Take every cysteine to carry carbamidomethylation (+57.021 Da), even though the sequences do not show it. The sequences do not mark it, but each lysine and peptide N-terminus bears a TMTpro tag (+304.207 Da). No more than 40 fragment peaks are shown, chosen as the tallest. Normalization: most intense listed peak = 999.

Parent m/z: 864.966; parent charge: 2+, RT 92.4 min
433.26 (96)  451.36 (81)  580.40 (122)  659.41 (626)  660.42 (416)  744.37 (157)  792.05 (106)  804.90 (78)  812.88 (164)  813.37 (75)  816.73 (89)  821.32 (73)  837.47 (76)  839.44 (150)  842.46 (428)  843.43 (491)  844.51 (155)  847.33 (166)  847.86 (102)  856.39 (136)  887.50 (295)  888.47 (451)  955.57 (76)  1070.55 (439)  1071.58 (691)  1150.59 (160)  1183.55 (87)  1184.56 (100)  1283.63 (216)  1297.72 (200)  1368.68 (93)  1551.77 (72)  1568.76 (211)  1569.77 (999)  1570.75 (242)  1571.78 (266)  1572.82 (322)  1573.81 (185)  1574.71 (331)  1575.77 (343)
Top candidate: GAFFDLDLVSGQR, very strong, 99%
Chemical formula: C72[13C]7H122N18[15N]2O23
Cleavages seen: 6 of 12
Source protein: Mannosylglycerate hydrolase MGH1-like glycoside hydrolase domain-containing protein (KY5_0712, A0A291Q1W1)
Order taken from the database: G1-A2, F4-D5, V9-R13
Identified fragments: 659.41 (y6) | 887.50 (y8) | 433.26 (b2) | 580.40 (b3) | 842.46 (b5) | 955.57 (b6) | 1070.55 (b7) | 1183.55 (b8)

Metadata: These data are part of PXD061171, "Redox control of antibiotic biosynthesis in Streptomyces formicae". Species: Streptomyces formicae. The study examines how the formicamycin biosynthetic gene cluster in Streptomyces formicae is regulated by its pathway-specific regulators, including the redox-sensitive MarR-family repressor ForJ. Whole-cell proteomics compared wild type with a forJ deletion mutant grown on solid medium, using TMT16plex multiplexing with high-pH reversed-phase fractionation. Conditions of this sample: material: whole-cell biomass; medium: SFM agar; time: 5 days growth. enzyme=trypsin. The fragmentation method was CID, and the measurements were made on Orbitrap Eclipse. Fragment m/z values are accurate only to about 0.5.